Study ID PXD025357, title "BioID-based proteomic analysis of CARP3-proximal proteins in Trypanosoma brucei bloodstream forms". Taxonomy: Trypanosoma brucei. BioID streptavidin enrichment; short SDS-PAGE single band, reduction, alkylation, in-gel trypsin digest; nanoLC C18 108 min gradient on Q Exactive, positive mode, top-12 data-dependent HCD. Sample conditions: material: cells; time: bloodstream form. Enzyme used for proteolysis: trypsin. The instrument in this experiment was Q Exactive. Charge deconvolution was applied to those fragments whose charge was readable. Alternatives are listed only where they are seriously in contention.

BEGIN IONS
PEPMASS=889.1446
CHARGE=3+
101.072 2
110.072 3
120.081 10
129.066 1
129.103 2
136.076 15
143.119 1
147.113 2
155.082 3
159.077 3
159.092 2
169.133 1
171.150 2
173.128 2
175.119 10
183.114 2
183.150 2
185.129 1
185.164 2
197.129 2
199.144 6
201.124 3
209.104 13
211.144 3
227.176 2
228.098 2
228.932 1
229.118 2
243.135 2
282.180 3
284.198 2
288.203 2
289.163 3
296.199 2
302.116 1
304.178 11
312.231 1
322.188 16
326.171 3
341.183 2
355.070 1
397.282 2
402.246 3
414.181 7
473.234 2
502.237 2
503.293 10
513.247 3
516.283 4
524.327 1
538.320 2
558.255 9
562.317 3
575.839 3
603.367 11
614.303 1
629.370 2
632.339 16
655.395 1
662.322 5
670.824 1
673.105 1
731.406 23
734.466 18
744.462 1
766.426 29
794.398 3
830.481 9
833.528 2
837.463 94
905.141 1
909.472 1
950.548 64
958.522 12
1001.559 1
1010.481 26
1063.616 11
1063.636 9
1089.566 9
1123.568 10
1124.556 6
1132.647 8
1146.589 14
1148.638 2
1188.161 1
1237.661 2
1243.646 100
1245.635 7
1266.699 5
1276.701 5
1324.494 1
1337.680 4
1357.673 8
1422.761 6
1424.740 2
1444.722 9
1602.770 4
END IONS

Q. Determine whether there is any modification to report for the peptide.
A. No, there is none to report.

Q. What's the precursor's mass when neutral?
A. M = (m/z − 1.00728) × 3 = 2664.412 Da.

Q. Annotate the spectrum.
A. Imm-Q (101.072), Imm-H (110.072), Imm-Y (136.076), internal PG (155.082), internal SA (159.077), internal VV-CO (171.150), internal LS-CO (173.128), y1 (175.119), internal LS-H2O (183.114), internal IP-CO (183.150), internal AI (185.129), internal VV (199.144), internal LS (201.124), b2 (209.104), internal IP (211.144), internal LL (227.176), internal VE (229.118), internal AIP (282.180), y2 (289.163), b3-H2O (304.178), b3 (322.188), y3 (402.246), internal PGMQ (414.181), y4 (503.293), internal PGMQV (513.247), internal PLAYA (516.283), b11++ (575.839), b6 (603.367), internal PLAYAL (629.370), y5 (632.339), y6 (731.406), b7 (766.426), y7 (830.481), b8 (837.463), b18-H2O++ (909.472), b9 (950.548), y8 (958.522), b10 (1063.636), y9 (1089.566), b11-H2O (1132.647), y10 (1146.589), y11 (1243.646), y12 (1357.673), b14 (1422.761), y13 (1444.722)

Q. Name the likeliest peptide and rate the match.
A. HAIPLAYALLSASNPGMQVVETLNR
Assignment confidence: 0.99

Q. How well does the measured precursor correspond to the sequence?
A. Theory gives m/z 889.1425; the error is then +2.3 ppm.

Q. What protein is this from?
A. 26S proteasome regulatory non-ATPase subunit (Tb03.5L5.730, Q580S3), residues 688 to 712.